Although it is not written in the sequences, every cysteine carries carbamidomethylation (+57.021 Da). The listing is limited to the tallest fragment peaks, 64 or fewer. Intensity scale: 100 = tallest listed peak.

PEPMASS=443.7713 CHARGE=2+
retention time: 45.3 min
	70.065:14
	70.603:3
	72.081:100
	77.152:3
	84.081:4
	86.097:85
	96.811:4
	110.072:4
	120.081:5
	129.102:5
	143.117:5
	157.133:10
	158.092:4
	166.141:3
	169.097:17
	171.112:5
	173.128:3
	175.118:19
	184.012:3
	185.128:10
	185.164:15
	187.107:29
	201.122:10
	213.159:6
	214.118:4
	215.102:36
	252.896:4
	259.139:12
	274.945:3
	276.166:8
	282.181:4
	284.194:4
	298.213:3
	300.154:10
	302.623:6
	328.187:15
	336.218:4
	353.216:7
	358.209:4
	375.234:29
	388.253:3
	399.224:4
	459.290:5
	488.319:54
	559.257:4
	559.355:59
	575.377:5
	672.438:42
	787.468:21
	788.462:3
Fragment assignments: y(1) = 175.118, y(2) = 276.166, y(3) = 375.234, y(4) = 488.319, y(5) = 559.355, y(6) = 672.438, y(7) = 787.468, b(2) = 215.102, b(3) = 328.187, b(4) = 399.224, y(1)-NH3 = 158.092, y(2)-NH3 = 259.139, y(3)-NH3 = 358.209, a(2) = 187.107, int(LA-CO) = 157.133, int(VT-CO) = 173.128, int(LA) = 185.128, int(LV-CO) = 185.164, int(VT) = 201.122, int(LV) = 213.159, int(LAL) = 298.213, int(DLA) = 300.154, immonium V = 72.081, immonium L/I = 86.097
Interpretation: VDLALVTR
Match probability: 99%
Alternative assignments: none
Modified residues: none
Calculated mass: 885.5284 Da
Intensity explained: 82%
Cleavages seen: 7 of 7
Protein match: Uncharacterized protein (ASPBRDRAFT_201675, A0A1L9U1N3)
Position in protein: 100-107
Taxon: Aspergillus brasiliensis
Observed mass: 885.528 Da
Residues whose order the peaks leave open: none

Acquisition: The sample was taken from Aspergillus brasiliensis CBS 101740. Conditions of this sample: strain: CBS 101740; material: conidia; treatment: pulsed light; dose: 1.24 J/cm2. Proteolytic enzyme: trypsin. Acquisition was done on Q Exactive HF.